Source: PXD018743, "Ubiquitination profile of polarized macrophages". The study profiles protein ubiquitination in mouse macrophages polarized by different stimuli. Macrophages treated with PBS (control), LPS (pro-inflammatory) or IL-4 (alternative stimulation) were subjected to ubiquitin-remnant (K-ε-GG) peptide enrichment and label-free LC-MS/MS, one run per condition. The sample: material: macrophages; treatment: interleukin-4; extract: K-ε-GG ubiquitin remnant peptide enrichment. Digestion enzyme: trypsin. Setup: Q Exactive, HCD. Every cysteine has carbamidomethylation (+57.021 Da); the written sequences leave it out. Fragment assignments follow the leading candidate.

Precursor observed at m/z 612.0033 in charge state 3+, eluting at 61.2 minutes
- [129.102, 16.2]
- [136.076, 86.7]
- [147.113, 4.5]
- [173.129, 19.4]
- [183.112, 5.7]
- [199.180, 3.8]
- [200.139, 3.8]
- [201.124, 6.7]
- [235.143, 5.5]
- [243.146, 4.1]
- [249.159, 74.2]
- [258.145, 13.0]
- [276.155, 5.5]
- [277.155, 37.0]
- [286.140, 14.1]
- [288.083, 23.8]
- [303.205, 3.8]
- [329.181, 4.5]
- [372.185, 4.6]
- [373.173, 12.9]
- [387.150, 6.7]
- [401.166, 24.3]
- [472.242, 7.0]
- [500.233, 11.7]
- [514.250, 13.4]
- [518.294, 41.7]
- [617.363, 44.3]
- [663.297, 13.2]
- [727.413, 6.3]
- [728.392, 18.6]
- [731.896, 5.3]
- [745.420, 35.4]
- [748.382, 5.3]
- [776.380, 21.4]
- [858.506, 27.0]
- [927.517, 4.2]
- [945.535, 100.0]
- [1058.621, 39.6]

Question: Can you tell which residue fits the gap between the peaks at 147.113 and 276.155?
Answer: Gap 129.042: glutamate (E), residue mass 129.043.

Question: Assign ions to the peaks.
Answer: [(147.11, "y1"), (276.16, "y2"), (518.29, "y3"), (617.36, "y4"), (745.42, "y5"), (858.51, "y6"), (945.54, "y7"), (1058.62, "y8"), (277.16, "b2"), (663.30, "b6"), (776.38, "b7"), (129.10, "y1-H2O"), (258.15, "y2-H2O"), (727.41, "y5-H2O"), (728.39, "y5-NH3"), (249.16, "a2"), (748.38, "a7"), (173.13, "IS-CO internal"), (183.11, "IS-H2O internal"), (201.12, "IS internal"), (286.14, "DGL internal"), (288.08, "DDG internal"), (329.18, "SLQ internal"), (372.19, "K[GG]E internal"), (387.15, "VDDG internal"), (401.17, "DDGL internal"), (136.08, "immonium Y")]

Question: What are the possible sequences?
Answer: IYVDDGLISLQVK[GG]EK - 0.99

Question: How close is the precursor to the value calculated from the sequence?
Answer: The expected m/z is 612.0034, making the error -0.2 ppm.

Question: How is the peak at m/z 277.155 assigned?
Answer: It is b2 at m/z 277.155: the first 2 residues (IY), charge 1+.

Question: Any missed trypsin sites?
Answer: Missed cleavages: none.

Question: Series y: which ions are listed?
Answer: y1, y2, y3, y4, y5, y6, y7 and y8.